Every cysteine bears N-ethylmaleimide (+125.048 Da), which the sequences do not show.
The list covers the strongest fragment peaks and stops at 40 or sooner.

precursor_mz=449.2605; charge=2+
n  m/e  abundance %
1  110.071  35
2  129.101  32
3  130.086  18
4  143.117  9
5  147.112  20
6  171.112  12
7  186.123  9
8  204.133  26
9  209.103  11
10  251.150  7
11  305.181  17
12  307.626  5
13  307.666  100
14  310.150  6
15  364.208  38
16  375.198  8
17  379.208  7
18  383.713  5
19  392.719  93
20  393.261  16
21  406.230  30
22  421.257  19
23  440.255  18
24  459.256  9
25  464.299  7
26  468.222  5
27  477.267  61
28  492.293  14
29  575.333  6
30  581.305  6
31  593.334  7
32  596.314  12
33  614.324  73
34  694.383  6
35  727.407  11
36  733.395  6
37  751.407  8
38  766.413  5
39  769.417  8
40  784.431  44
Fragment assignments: 147.11 -> y1 | 204.13 -> y2 | 305.18 -> y3 | 406.23 -> y4 | 477.27 -> y5 | 614.32 -> y6 | 307.67 -> y6 2+ | 727.41 -> y7 | 364.21 -> y7 2+ | 784.43 -> y8 | 392.72 -> y8 2+ | 171.11 -> b2 | 421.26 -> b4 | 492.29 -> b5 | 593.33 -> b6 | 694.38 -> b7 | 751.41 -> b8 | 129.10 -> y1-H2O | 130.09 -> y1-NH3 | 186.12 -> y2-H2O | 459.26 -> y5-H2O | 596.31 -> y6-H2O | 766.41 -> y8-H2O | 383.71 -> y8-H2O 2+ | 575.33 -> b6-H2O | 733.40 -> b8-H2O | 143.12 -> a2 | 393.26 -> a4 | 464.30 -> a5 | 440.26 -> p-H2O 2+ | 209.10 -> int. HA | 251.15 -> int. LH | 310.15 -> int. HAT | 379.21 -> int. GLHA | 110.07 -> Imm-H
What it could be:
#1 LGLHATTGK	99%
PTMs: none | Formula: C39H68N12O12 | Precursor error: -1.7 ppm | Backbone bonds with an ion: 8 of 8 | Termini: one end was not made by the enzyme

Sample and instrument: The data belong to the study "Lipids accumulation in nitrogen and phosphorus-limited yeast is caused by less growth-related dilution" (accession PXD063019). Organisms in this study: Yarrowia lipolytica and Rhodotorula toruloides. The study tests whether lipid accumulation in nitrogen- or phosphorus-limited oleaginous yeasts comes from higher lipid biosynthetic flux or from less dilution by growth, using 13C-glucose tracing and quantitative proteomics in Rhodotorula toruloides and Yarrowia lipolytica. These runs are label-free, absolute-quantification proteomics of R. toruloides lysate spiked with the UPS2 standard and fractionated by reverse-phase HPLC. Conditions of this sample: strain: IFO0880; material: cells; method: label-free data-dependent acquisition, Orbitrap Fusion Lumos. Digested with trypsin. MS2 fragmentation method: HCD.